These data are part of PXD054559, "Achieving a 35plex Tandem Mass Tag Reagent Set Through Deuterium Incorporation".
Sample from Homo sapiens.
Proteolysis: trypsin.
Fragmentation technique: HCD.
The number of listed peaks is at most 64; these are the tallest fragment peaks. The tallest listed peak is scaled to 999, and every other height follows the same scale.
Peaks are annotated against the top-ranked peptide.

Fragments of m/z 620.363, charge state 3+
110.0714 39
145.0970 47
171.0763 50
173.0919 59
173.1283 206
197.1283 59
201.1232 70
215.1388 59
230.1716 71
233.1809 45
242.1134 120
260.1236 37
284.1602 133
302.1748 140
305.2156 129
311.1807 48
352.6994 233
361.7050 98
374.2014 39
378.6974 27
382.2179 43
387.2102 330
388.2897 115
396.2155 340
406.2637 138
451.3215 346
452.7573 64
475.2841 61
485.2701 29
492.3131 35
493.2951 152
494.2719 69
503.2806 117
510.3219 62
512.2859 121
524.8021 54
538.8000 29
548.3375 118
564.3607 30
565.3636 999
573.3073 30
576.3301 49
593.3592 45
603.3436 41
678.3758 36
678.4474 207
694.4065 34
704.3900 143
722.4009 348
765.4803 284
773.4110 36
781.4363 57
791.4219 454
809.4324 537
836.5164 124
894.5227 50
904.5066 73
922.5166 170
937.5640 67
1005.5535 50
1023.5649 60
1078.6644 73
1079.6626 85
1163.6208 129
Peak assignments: {"int(TA-CO)": 145.0970, "int(TA)": 173.0919, "int(SL-CO)": 173.1283, "int(LT-H2O)": 197.1283, "int(SL)": 201.1232, "int(LT)": 215.1388, "int(TAS-H2O)": 242.1134, "int(TAS)": 260.1236, "tag ion": 305.2156, "b1+": 406.2637, "y1+": 451.3215, "b2-H2O+": 475.2841, "b2+": 493.2951, "y2-NH3+": 548.3375, "y2+": 565.3636, "a3+": 593.3592, "b3-H2O+": 603.3436, "y3+": 678.4474, "a4+": 694.4065, "b4-H2O+": 704.3900, "b4+": 722.4009, "y4+": 765.4803, "a5+": 781.4363, "b5-H2O+": 791.4219, "b5+": 809.4324, "y5+": 836.5164, "a6+": 894.5227, "b6-H2O+": 904.5066, "b6+": 922.5166, "y6+": 937.5640, "b7-H2O+": 1005.5535, "b7+": 1023.5649, "b9-H2O+": 1163.6208}
What it could be:
- (+304.21)-TSQTSLTASINK(+304.21): near certain
Modifications: a TMTpro tag on the N-terminus and a TMTpro tag on K12 | Molecular formula: C67[13C]14H141N17[15N]4O27 | Theoretical neutral mass: 1858.0657 Da | Explained intensity: 67% | Backbone bonds with an ion: 10 of 11 | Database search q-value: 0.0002 | Species: Homo sapiens | Observed mass: 1858.067 Da | Stretches of unproven order: Q3-T4